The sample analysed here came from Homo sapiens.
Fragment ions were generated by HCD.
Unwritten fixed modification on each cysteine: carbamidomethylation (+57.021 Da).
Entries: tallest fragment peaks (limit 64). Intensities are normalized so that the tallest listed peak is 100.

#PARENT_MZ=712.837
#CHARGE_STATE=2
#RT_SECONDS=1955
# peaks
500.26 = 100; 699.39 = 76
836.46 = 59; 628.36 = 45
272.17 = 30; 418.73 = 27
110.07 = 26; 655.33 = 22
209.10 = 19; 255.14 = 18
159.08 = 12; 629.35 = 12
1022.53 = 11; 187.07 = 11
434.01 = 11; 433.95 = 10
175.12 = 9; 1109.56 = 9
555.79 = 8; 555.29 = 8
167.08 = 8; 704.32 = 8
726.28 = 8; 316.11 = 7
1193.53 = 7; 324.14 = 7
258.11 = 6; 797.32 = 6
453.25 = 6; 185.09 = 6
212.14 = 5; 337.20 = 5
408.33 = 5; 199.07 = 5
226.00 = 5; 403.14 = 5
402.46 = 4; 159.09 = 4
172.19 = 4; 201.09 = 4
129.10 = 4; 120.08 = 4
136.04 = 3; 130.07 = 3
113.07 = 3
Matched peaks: immonium H = 110.07, a2 = 159.08, immonium W = 159.09, y1 = 175.12, b2 = 187.07, internal AE = 201.09, internal HA = 209.10, y2-NH3 = 255.14, y2 = 272.17, b3 = 316.11, internal WH = 324.14, internal HAK = 337.20, b4 = 403.14, y7²⁺ = 418.73, y4 = 500.26, y9²⁺ = 555.29, y5 = 628.36, y11²⁺ = 655.33, y6 = 699.39, precursor-NH3²⁺ = 704.32, b6 = 726.28, b7 = 797.32, y7 = 836.46, y8 = 1022.53, y9 = 1109.56
Proposed sequence: DAESWHAKPMPR
Confidence: 0.99
Elemental formula: C62H93N19O18S
Monoisotopic mass: 1423.6667 Da
Backbone bonds with an ion: 10 of 11
From protein: Transketolase-like protein 1 (TKTL1, P51854)
Protein's organism: Homo sapiens
Observed mass: 1423.659 Da